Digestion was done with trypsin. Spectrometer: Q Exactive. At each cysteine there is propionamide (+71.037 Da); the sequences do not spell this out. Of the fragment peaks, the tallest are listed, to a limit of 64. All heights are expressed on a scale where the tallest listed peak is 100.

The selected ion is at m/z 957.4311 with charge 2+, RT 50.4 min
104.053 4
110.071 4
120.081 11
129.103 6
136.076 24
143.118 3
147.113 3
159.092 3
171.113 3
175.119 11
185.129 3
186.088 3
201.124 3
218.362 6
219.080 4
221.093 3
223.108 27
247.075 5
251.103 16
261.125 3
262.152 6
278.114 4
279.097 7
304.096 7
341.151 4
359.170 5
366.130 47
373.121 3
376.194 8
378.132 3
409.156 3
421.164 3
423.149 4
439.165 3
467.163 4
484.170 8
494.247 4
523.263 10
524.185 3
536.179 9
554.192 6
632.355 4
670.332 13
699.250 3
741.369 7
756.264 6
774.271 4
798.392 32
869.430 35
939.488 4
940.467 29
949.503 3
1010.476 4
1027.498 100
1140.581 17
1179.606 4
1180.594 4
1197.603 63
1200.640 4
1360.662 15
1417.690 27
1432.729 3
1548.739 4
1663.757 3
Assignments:
175.12  y1
262.15  y2
376.19  y3
523.26  y4
670.33  y5
741.37  y6
798.39  y7
869.43  y8
940.47  y9
1027.50  y10
1140.58  y11
1197.60  y12
1360.66  y13
1417.69  y14
1548.74  y15
1663.76  y16
251.10  b2
366.13  b3
554.19  b5
774.27  b7
359.17  y3-17
1010.48  y10-17
536.18  b5-18
699.25  b6-18
756.26  b7-18
223.11  a2
143.12  internal-GI-28
171.11  internal-GI
201.12  internal-IS
219.08  internal-DM-28
221.09  internal-GY
247.08  internal-DM
278.11  internal-GYG
279.10  internal-YD
304.10  internal-DMG
409.16  internal-MGYG
467.16  internal-YDMG
104.05  immonium M
120.08  immonium F
136.08  immonium Y
Leading candidate: SYDMGYGISAAGAFFNSR - very high, 99%
Explained intensity: 86% | Bond coverage: 16 of 17 | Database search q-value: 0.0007 | Neutral mass: 1912.848 Da | Termini: one end was not made by the enzyme